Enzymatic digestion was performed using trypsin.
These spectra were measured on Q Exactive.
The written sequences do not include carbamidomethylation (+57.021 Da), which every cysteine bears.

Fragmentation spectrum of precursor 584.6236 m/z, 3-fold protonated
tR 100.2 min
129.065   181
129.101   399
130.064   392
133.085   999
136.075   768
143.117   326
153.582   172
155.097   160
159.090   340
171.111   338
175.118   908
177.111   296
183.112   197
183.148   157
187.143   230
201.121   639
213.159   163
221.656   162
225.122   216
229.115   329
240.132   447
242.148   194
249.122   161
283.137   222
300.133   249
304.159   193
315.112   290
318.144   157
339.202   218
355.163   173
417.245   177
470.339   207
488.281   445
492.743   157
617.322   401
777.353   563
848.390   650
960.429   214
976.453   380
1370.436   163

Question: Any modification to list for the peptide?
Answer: Modifications to report: none.

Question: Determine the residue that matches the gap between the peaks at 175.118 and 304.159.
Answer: The spacing comes out at 129.041. That corresponds to glutamate (E), residue mass 129.043.

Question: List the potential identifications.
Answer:
1. LDFSTVIQACEALER, 0.99

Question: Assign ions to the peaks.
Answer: 175.12: y1, 304.16: y2, 417.25: y3, 488.28: y4, 617.32: y5, 777.35: y6, 848.39: y7, 976.45: y8, 229.12: b2, 201.12: a2

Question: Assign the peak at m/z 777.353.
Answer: The m/z 777.353 peak is y6, meaning the last 6 residues (CEALER), charge 1+.

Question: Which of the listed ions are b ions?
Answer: b2.